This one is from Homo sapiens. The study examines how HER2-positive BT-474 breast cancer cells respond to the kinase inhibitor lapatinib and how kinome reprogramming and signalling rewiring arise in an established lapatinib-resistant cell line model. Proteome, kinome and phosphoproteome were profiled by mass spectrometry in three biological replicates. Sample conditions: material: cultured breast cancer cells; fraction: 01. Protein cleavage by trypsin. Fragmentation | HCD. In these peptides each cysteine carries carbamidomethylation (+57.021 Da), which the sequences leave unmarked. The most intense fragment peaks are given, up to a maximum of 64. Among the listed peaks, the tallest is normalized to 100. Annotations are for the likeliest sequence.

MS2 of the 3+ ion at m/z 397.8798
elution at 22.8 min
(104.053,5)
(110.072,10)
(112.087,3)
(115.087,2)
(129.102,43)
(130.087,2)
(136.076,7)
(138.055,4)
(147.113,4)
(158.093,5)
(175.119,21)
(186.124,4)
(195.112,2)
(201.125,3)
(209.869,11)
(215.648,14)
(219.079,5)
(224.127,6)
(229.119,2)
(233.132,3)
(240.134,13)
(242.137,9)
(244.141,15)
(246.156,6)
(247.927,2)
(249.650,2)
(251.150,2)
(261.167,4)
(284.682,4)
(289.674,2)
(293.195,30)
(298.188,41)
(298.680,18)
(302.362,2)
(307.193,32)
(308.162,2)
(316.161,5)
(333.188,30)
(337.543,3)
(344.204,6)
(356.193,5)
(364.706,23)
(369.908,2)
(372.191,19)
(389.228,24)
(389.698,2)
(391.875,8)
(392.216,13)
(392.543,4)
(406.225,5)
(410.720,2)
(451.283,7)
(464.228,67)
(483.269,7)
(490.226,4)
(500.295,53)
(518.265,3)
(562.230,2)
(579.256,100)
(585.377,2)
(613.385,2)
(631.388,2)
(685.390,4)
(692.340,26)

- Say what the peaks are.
  - 175.119: y1
- 246.156: y2
- 333.188: y3
- 464.228: y4
- 579.256: y5
- 692.340: y6
- 410.720: y7^2
- 518.265: y9^2
- 244.141: b2
- 500.295: b4
- 307.193: b5^2
- 364.706: b6^2
- 158.093: y1-NH3
- 316.161: y3-NH3
- 562.230: y5-NH3
- 483.269: b4-NH3
- 242.137: b4-NH3^2
- 298.188: b5-H2O^2
- 298.680: b5-NH3^2
- 356.193: b6-NH3^2
- 344.204: a3
- 391.875: p-H2O^3
- 201.125: int LD-CO
- 219.079: int MS
- 229.119: int LD
- 104.053: imm M
- 112.087: imm R-NH3

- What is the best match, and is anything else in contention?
  * RSQKLDMSAR	99%

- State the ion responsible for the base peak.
  The peak at m/z 579.256 is the ion y5, which here means the last 5 residues (DMSAR), charge 1+.

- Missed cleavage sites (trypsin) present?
  2; cleavage was missed after R1 and K4.

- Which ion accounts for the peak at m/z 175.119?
  At m/z 175.119 the ion is y1, which denotes the last residue (R), charge 1+.